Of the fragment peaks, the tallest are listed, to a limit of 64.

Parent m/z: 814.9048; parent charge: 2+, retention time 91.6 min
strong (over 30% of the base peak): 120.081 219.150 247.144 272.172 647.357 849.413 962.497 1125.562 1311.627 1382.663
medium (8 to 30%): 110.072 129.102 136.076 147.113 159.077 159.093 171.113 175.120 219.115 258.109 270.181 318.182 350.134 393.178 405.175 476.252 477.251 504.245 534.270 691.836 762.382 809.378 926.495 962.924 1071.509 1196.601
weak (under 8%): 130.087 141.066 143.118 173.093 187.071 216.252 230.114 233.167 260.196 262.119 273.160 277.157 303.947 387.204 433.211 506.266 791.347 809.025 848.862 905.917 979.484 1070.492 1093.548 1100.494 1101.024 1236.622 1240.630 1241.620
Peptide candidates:
* VFAN[Deamidated]AYLSDLGGC[Carbamidomethyl]IK, very strong
Modified residues: deamidation on N4 and carbamidomethylation on C13; Formula: C73H113N17O23S; Precursor mass error: +2.1 ppm; Explained intensity: 75%; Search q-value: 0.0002; Protein match: Aldehyde dehydrogenase 1A1 (Aldh1a1, P24549); Protein positions: 114-128; Organism: Mus musculus; Neutral mass: 1627.795 Da
Annotated peaks: y1+ (147.113), y2+ (260.196), y4+ (477.251), y5+ (534.270), y6+ (647.357), y7+ (762.382), y8+ (849.413), y9+ (962.497), y10+ (1125.562), y11+ (1196.601), y12+ (1311.627), y13+ (1382.663), y13++ (691.836), b2+ (247.144), b3+ (318.182), b4+ (433.211), b5+ (504.245), y1-H2O+ (129.102), y1-NH3+ (130.087), a2+ (219.150), a5+ (476.252), int LG-CO (143.118), int AN[Deamidated]-CO (159.077), int LG (171.113), int AN[Deamidated] (187.071), int FA (219.115), int AN[Deamidated]A (258.109), int YL (277.157), int N[Deamidated]AY (350.134), int FAN[Deamidated]A (405.175), imm. F (120.081), imm. Y (136.076)

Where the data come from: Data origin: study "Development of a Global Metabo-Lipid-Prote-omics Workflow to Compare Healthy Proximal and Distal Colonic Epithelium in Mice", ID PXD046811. The sample derives from Mus musculus. Proximal and distal colonic epithelium of healthy wild-type mice were compared using a combined metabolomics, lipidomics and proteomics workflow. Each colon region was sampled from four mice in three biopsies each. The proteomics data are label-free. The sample: genotype: wild type; health: healthy. For digestion, trypsin was used. Spectra were recorded on Q Exactive HF-X using HCD fragmentation.